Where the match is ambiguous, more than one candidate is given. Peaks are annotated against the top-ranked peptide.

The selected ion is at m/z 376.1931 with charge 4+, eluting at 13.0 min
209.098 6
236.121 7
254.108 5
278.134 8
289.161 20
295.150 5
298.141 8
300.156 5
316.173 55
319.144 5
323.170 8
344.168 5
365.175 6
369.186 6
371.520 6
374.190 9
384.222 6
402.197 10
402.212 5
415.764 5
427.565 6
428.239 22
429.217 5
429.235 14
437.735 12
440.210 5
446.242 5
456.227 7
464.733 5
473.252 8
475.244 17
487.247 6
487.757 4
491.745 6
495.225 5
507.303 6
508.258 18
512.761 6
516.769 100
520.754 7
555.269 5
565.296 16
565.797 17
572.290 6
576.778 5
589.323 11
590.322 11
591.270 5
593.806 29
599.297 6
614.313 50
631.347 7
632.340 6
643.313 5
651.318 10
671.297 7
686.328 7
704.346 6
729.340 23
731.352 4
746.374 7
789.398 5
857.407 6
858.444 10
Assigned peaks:
* 289.161 = y3
* 298.141 = b3-H2O
* 316.173 = y5^2+
* 365.175 = y6-NH3^2+
* 384.222 = int PSAK
* 402.197 = int SAKD
* 428.239 = y4-NH3
* 429.217 = y7-NH3^2+
* 437.735 = y7^2+
* 473.252 = y8^2+
* 508.258 = y9-NH3^2+
* 516.769 = y9^2+
* 565.296 = y10^2+
* 565.797 = y10^2+ 13C
* 593.806 = y11^2+
* 614.313 = y5-NH3
* 631.347 = y5
* 651.318 = y12^2+
* 729.340 = y6-NH3
* 746.374 = y6
Peptide call: TVDGPSAKDWRGGR
P(correct): 99%
PTMs: none
Mass error: -0.0 ppm
Explained intensity: 60%
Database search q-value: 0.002
Residues the ladder does not order: T1-V2, W10-R11, G12-R14

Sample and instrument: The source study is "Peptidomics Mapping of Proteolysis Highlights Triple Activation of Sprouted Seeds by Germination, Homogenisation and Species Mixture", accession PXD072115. Instrument = timsTOF Pro.